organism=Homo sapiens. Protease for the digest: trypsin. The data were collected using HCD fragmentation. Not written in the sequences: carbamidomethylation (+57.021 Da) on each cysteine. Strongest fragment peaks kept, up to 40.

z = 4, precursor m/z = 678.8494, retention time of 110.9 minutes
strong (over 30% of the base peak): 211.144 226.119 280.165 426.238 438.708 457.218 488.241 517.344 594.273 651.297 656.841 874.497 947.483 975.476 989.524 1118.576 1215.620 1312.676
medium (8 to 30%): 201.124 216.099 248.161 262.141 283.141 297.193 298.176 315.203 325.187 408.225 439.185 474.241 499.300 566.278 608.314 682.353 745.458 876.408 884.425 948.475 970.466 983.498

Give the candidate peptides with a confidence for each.
GRGGEHGPQVPLSQPPEDELDRLTK, probability 0.99

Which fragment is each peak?
y2 at 248.161, y4 at 517.344, y6 at 745.458, y7 at 874.497, y8 at 989.524, y9 at 1118.576, y10 at 1215.620, y10++ at 608.314, y11 at 1312.676, y11++ at 656.841, b5 at 457.218, b6 at 594.273, b7 at 651.297, b9 at 876.408, b9++ at 438.708, b10 at 975.476, b10++ at 488.241, a6 at 566.278, a10 at 947.483, internal LS at 201.124, internal PL at 211.144, internal SQ at 216.099, internal PQ at 226.119, internal PLS-H2O at 280.165, internal GPQ at 283.141, internal PLS at 298.176, internal PQV at 325.187, internal PLSQ at 426.238, internal PPED at 439.185

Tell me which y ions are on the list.
y2, y4, y6, y7, y8, y9, y10 and y11.

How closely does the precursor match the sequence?
The theoretical m/z is 678.8480, which gives an error of +2.1 ppm.